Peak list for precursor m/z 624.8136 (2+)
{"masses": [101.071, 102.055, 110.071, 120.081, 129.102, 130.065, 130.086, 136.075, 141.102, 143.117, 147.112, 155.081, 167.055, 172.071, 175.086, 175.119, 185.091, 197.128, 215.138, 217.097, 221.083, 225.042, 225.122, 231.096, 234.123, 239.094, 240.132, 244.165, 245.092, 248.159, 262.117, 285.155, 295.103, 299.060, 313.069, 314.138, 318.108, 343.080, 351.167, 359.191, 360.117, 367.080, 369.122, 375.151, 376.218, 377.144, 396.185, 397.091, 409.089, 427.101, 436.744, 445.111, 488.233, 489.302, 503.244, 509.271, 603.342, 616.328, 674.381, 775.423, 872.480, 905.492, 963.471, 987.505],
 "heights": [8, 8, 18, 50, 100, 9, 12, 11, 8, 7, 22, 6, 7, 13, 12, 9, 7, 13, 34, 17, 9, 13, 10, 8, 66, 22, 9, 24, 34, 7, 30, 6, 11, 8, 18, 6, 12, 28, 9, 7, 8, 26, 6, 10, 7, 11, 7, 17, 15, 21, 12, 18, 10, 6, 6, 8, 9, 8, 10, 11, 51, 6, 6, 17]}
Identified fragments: 147.112 [y1 +K] | 248.159 [y2 +T] | 376.218 [y3 +Q] | 489.302 [y4 +L] | 603.342 [y5 +N] | 674.381 [y6 +A] | 775.423 [y7 +T] | 872.480 [y8 +P] | 436.744 [y8^2] | 987.505 [y9 +D] | 262.117 [b2 +NF] | 377.144 [b3 +D] | 129.102 [y1-H2O] | 130.086 [y1-NH3] | 359.191 [y3-NH3] | 245.092 [b2-NH3] | 360.117 [b3-NH3] | 234.123 [a2] | 101.071 [immonium Q] | 120.081 [immonium F]
Proposed sequence: NFDPTANLQTK (very strong)
Modified residues: none; Calculated monoisotopic mass: 1247.6146 Da; Backbone bonds with an ion: 9 of 10; Protein match: Importin subunit alpha-4 (KPNA3, O00505); Position in protein: 507-517; Precursor neutral mass: 1247.613 Da; Order not shown by the fragments: N1-F2

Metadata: Sampled organism(s): Homo sapiens. Recorded for this sample: run type: fraction series; strain: MHCC97H; material: cells; health: hepatocellular carcinoma; method: Q Exactive, data-dependent LC-MS/MS. Ions fragmented via HCD.